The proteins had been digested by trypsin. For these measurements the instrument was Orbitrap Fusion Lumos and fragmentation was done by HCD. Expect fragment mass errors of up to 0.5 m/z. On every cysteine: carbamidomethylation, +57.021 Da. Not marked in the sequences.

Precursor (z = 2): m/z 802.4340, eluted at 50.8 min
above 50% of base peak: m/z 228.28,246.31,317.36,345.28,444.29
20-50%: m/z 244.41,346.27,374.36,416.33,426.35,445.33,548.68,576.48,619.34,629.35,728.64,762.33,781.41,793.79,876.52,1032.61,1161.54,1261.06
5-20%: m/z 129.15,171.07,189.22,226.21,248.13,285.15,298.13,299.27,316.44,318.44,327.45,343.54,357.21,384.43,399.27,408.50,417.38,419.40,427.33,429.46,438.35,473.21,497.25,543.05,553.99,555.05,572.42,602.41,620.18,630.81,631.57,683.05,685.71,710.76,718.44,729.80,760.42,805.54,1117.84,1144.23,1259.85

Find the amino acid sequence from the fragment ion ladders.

The uncharged mass of the precursor at m/z 802.4340 (2+) is 1602.853 Da.

The y series is read from the C-terminus and starts from water plus a proton (19.018):
y2 248.13: +229.11 = a gap (could be D + N, or K/Q + T, in either order)
y ion 419.40: +171.27 = a gap (could be G + N, in either order)
y ion 619.34: +199.94 = a gap (could be A + E, or L/I + S, or T + V, in either order)
y ion 718.44: +99.10 = V
y ion 805.54: +87.10 = S
y ion 876.52: +70.98 = A
y ion 1032.61: +156.09 = a gap (could be R, or G + V, in either order)
y ion 1259.85: +227.24 = a gap (could be A + R, or K/Q + V, or L/I + N, in either order)
Final y -> MH+: 344.01 = an unresolved gap

b ions in order from the N-terminus, measured from a proton (1.007):
b2 189.22: +188.21 = a gap (could be G + M, or S + T, in either order)
b3 246.31: +57.09 = G
b4 345.28: +98.97 = V
b5 444.29: +99.01 = V
b6 572.42: +128.13 = K/Q
b7 629.35: +56.93 = G
b8 728.64: +99.29 = V

Combined: [gap 188.21]GVV(K/Q)GVASV[gap 199.94][gap 171.27][gap 229.11]. These steps give only the mass of each gap.

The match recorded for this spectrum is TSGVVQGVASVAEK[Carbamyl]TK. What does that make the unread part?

- TS: calculated 188.080, observed 188.21
- AE: calculated 200.080, observed 199.94
- K[Carbamyl]: calculated 171.101, observed 171.27
- TK: calculated 229.143, observed 229.11
Total: 1602.858 Da calculated, 1602.853 Da from the precursor.

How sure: 0.90
Labelled peaks: y2 (248.13), y3 (419.40), y5 (619.34), y6 (718.44), y7 (805.54), y8 (876.52), y10 (1032.61), y12 (1259.85), b2 (189.22), b3 (246.31), b4 (345.28), b5 (444.29), b6 (572.42), b7 (629.35), b8 (728.64), y1-H2O (129.15), y5-NH3 (602.41), b2-H2O (171.07), b3-H2O (228.28), b5-H2O (426.35), b9-H2O (781.41), a4 (317.36), a5 (416.33), prec-H2O^2+ (793.79), b5-H2O isotope (427.33), b5 isotope (445.33), y5 isotope (620.18), b8 isotope (729.80)